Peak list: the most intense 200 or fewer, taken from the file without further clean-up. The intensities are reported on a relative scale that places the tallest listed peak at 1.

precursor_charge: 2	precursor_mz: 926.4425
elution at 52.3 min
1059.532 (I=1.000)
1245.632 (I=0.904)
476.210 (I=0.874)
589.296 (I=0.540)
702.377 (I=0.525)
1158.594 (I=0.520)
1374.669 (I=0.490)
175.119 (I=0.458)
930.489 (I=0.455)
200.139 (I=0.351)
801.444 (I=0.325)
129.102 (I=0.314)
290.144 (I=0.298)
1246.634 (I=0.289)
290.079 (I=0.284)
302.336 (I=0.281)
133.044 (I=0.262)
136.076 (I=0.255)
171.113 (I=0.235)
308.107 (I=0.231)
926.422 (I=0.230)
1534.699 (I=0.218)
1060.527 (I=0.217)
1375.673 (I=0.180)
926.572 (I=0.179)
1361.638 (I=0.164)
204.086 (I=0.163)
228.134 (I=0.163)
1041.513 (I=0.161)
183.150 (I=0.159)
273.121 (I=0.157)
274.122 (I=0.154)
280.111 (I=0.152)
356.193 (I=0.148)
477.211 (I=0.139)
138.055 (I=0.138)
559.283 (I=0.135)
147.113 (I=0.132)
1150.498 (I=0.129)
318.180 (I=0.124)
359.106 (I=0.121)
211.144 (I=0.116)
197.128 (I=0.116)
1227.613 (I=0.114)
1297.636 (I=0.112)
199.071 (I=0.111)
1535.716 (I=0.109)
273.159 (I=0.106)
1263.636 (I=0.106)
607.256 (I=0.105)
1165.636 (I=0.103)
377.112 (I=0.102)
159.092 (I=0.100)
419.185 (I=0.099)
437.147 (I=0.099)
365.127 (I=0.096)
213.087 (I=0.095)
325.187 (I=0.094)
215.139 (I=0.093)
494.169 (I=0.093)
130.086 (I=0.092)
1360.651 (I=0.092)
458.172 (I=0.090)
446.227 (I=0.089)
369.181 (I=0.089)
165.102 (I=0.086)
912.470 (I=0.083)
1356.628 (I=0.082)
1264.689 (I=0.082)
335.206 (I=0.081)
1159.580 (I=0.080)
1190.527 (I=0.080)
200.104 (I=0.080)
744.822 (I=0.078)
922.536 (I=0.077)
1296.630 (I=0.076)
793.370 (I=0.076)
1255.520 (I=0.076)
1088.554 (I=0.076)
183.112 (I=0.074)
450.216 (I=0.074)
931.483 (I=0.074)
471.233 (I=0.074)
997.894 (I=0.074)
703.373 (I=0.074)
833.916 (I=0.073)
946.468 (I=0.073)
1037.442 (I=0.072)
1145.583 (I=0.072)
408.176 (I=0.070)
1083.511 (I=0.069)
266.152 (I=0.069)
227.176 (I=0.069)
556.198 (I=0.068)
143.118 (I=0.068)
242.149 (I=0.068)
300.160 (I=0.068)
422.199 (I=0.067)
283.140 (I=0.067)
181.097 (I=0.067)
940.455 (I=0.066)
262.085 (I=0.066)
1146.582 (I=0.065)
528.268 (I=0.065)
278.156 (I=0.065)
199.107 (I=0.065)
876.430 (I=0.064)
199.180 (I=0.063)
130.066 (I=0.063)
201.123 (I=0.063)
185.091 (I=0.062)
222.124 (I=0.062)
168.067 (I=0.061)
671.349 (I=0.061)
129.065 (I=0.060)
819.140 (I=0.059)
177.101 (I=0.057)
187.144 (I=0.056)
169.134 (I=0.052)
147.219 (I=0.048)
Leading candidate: IGFC[+57.0215]ESVEEVLIGEDR (almost certain)
Mods: carbamidomethylation on C4
Calculated mass: 1850.8720 Da
Mass error: -0.9 ppm
Intensity explained: 56%
Order not fixed by the main ion series: I1-G2
Assigned peaks: Imm-C(cam) (133.044); a_2 (143.118); b_2 (171.113); y_1 (175.119); internal LI-CO (199.180); internal LI (227.176); internal C[+57.0215]E-CO (262.085); y_2-NH3 (273.121); internal FC[+57.0215]-CO (280.111); internal C[+57.0215]E (290.079); y_2 (290.144); internal FC[+57.0215] (308.107); b_3 (318.180); internal GFC[+57.0215] (365.127); internal C[+57.0215]ES (377.112); y_3 (419.185); internal FC[+57.0215]E (437.147); y_4 (476.210); y_4 M+1 (477.211); internal GFC[+57.0215]E (494.169); y_5 (589.296); b_5 (607.256); y_6 (702.377); y_7 (801.444); y_8-H2O (912.470); y_8 (930.489); y_9-H2O (1041.513); y_9 (1059.532); y_9 M+1 (1060.527); b_10 (1150.498); y_10 (1158.594); y_11-H2O (1227.613); y_11 (1245.632); y_11 M+1 (1246.634); y_12 (1374.669); y_12 M+1 (1375.673); y_13 (1534.699); y_13 M+1 (1535.716)

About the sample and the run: Biological source: Giardia duodenalis assemblage B. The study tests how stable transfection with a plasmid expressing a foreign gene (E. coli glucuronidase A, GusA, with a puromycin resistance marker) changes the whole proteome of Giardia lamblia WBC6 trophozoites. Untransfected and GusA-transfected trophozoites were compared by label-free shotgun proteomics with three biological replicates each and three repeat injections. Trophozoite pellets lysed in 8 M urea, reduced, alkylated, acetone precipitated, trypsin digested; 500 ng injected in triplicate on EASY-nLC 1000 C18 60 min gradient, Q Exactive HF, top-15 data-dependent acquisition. Experimental condition: strain: WBC6; material: trophozoites; genotype: wild type (untransfected); medium: modified TYI-S-33. Proteolysis was carried out with trypsin. Which instrument and fragmentation? Q Exactive HF and HCD.